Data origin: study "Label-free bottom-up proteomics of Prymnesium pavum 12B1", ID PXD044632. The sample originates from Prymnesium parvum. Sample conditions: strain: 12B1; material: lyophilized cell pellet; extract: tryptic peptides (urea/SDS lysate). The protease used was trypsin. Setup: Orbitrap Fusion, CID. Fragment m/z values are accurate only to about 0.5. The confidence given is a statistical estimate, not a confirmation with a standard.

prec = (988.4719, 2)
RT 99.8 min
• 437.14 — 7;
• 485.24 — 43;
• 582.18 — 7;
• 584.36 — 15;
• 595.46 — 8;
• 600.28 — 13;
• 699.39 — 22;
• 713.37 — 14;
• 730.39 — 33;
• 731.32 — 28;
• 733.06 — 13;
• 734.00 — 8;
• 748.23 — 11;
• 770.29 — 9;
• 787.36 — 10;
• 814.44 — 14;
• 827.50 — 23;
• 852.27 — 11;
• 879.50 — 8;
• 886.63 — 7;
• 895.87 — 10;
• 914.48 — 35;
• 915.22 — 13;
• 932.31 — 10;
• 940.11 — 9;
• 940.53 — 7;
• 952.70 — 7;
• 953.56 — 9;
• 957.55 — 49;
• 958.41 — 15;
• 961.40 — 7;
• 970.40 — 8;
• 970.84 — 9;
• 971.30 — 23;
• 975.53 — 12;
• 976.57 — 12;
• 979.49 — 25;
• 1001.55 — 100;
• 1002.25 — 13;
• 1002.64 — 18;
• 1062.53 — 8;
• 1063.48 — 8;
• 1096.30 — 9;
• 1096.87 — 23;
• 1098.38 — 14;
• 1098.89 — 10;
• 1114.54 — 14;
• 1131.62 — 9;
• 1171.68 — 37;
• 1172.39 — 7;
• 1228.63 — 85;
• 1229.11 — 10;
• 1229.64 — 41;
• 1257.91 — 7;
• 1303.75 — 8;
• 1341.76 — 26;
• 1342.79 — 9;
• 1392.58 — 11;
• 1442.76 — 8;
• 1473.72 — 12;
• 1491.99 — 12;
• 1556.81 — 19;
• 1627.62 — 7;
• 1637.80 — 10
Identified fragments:
| m/z | ion |
|---|---|
| 485.24 | y3 |
| 584.36 | y4 |
| 699.39 | y5 |
| 770.29 | y6 |
| 827.50 | y7 |
| 914.48 | y8 |
| 1001.55 | y9 |
| 1114.54 | y10 |
| 1171.68 | y11 |
| 1228.63 | y12 |
| 1341.76 | y13 |
| 1442.76 | y14 |
| 1556.81 | y16 |
| 814.44 | y17²⁺ |
| 975.53 | b11 |
| 1062.53 | b12 |
| 1392.58 | b16 |
| 730.39 | b8-H2O |
| 787.36 | b9-H2O |
| 957.55 | b11-H2O |
| 1131.62 | b13-H2O |
| 1473.72 | b17-H2O |
| 1637.80 | b18-NH3 |
| 979.49 | prec-H2O²⁺ |
| 958.41 | b11-H2O 13C |
| 1342.79 | y13 13C |
Best match: SNFAGGTLGGISSGADVYFR
Posterior probability: 99%
Not ruled out: none in contention
Theoretical neutral mass: 1974.9436 Da; Error: -7.2 ppm; Backbone bonds with an ion: 14 of 19; Source protein: Chorismate synthase (AB1Y20_021024, A0AB34JKC2); Protein positions: 380-399; Organism: Prymnesium parvum; Order not fixed by the main ion series: S1-F3, Y18-R20